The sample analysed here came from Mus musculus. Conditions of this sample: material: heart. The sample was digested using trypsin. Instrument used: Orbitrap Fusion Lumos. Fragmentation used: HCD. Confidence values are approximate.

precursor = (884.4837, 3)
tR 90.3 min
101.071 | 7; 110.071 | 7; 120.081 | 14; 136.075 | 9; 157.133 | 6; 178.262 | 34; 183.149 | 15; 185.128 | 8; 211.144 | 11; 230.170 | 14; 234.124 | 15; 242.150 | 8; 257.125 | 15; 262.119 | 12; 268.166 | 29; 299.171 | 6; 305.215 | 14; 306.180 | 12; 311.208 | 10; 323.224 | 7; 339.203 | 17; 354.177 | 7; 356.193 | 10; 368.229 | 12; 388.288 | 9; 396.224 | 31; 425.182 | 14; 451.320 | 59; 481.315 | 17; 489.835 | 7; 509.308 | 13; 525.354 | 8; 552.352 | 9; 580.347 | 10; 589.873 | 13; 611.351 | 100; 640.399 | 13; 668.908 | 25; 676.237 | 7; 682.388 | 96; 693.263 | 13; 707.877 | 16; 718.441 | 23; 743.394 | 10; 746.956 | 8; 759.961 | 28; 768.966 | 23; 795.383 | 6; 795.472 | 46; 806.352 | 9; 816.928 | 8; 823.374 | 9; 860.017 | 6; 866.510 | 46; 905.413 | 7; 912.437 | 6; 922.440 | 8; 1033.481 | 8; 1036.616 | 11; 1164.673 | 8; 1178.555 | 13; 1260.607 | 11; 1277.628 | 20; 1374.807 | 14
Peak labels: y1 +K(tmtpro) 451.32 | y2 +C(cam) 611.35 | y2++ 306.18 | y3 +A 682.39 | y4 +L 795.47 | y5 +A 866.51 | y7 +GI 1036.62 | y9 +GA 1164.67 | y11 +PL 1374.81 | b2 +NF 262.12 | b3 +Y 425.18 | b8 823.37 | b9 +V 922.44 | b12 +GAQ 1178.56 | b13 +V 1277.63 | b7-NH3 693.26 | b8-NH3 806.35 | b9-NH3 905.41 | b11-NH3 1033.48 | b13-NH3 1260.61 | a2 234.12 | a8 795.38 | internal-IA-CO 157.13 | internal-PL-CO 183.15 | internal-IA 185.13 | internal-PL 211.14 | internal-LGA 242.15 | internal-GAQ 257.13 | internal-PLG 268.17 | internal-AQV 299.17 | internal-PLGA 339.20 | internal-VGAQ 356.19 | internal-AQVP 396.22 | internal-PLGAGI 509.31 | imm Q 101.07 | imm F 120.08 | imm Y 136.08 | whole tag 305.22
Assignment: NFYGGNGIVGAQVPLGAGIALAC(cam)K(tmtpro)
Assignment confidence: high, 99%
Chemical formula: C113[13C]7H192N30[15N]2O33S; Calculated monoisotopic mass: 2650.4226 Da; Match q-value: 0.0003; Source protein: Pyruvate dehydrogenase E1 component subunit alpha, somatic form, mitochondrial (Pdha1, P35486); Protein positions: 159-182; Protein's organism: Mus musculus; Measured neutral mass: 2650.429 Da; Order not fixed by the main ion series: N1-F2, G4-I8, G10-Q12, P14-L15, G16-A17, G18-I19